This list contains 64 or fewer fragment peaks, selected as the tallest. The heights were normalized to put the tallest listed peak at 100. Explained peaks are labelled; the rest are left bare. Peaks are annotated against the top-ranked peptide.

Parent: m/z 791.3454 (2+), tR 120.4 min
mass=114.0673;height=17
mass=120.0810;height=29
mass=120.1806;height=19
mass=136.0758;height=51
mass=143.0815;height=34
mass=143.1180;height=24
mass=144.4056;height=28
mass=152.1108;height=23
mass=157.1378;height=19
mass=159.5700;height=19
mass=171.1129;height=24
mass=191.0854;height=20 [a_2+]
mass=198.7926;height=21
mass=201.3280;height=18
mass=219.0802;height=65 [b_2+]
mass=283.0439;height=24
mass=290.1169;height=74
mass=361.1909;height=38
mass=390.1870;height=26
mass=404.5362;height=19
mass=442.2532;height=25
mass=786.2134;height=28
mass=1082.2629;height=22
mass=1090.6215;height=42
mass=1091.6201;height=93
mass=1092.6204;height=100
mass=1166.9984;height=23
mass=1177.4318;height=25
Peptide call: MSDDPMNNRDMKK, 0.60

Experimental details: Material from Sparus aurata was analysed. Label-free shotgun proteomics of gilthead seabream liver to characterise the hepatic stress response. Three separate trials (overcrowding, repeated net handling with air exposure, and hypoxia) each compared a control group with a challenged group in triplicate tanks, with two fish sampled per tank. Conditions of this sample: material: liver; trial: overcrowding; time: 54 days. Proteins were proteolysed with trypsin. The mass spectrometer used for acquisition was Q Exactive.